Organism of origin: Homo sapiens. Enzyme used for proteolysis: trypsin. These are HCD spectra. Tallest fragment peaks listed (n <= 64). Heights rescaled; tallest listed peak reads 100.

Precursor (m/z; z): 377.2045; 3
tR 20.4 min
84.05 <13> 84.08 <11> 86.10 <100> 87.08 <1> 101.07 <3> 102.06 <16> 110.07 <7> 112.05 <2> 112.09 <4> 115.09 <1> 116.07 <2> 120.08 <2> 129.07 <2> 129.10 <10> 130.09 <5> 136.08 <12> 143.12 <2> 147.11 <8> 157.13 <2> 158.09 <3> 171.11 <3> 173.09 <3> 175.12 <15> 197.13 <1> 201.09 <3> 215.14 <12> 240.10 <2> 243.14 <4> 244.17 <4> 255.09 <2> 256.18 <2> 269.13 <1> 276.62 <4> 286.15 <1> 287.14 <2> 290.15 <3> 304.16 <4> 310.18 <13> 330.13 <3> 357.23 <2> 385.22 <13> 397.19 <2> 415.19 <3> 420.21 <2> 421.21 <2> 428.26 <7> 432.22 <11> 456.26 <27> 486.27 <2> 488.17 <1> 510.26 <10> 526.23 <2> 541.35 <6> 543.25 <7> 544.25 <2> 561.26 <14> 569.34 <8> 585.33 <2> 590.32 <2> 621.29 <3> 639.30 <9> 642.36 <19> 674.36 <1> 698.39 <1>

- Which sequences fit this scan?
  1. RVEALEQER	99%

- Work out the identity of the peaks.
  * 175.12 = y1
* 304.16 = y2
* 432.22 = y3
* 561.26 = y4
* 674.36 = y5
* 256.18 = b2
* 385.22 = b3
* 456.26 = b4
* 569.34 = b5
* 698.39 = b6
* 158.09 = y1-NH3
* 286.15 = y2-H2O
* 287.14 = y2-NH3
* 415.19 = y3-NH3
* 543.25 = y4-H2O
* 357.23 = a3
* 428.26 = a4
* 541.35 = a5
* 173.09 = int(EA-CO)
* 201.09 = int(EA)
* 215.14 = int(LE-CO)
* 243.14 = int(LE)
* 84.05 = imm. E-H2O
* 86.10 = imm. L/I
* 101.07 = imm. Q
* 102.06 = imm. E
* 112.09 = imm. R-NH3

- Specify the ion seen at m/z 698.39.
  Ion: b6. m/z: 698.39. Corresponds to the first 6 residues (RVEALE), charge 1+.

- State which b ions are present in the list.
  b2, b3, b4, b5 and b6.